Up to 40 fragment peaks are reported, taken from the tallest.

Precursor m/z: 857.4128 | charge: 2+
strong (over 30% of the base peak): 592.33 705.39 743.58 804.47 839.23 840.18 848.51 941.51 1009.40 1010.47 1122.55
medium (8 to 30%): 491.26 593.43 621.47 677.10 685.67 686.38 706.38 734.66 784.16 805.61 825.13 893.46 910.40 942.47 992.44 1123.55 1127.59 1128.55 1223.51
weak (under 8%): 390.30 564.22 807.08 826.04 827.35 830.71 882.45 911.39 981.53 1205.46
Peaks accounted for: 390.30 y3 +SQR; 491.26 y4 +T; 592.33 y5 +T; 705.39 y6 +L; 804.47 y7 +V; 941.51 y8 +H; 1127.59 y9 +W; 564.22 y9²⁺; 621.47 y10²⁺ +N; 743.58 y12²⁺ +DE; 910.40 b7; 1009.40 b8 +V; 1122.55 b9 +L; 1223.51 b10 +T; 992.44 b8-NH3; 1205.46 b10-H2O; 882.45 a7; 981.53 a8; 848.51 parent-H2O²⁺; 593.43 y5 isotope; 706.38 y6 isotope; 805.61 y7 isotope; 911.39 b7 isotope; 942.47 y8 isotope; 1010.47 b8 isotope; 1123.55 b9 isotope; 1128.55 y9 isotope
Best candidate: LDDENWHVLTTSQR, 0.99
Modifications: none | Theoretical neutral mass: 1712.8118 Da | Intensity explained: 83% | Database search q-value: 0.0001 | Residues the ladder does not order: L1-D2, D3-E4, S12-R14

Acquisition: Species in the dataset: Bathymodiolus thermophilus and Bathymodiolus azoricus. Recorded for this sample: material: gill tissue. Digestion protease: trypsin. Fragment tolerance: 0.5 m/z.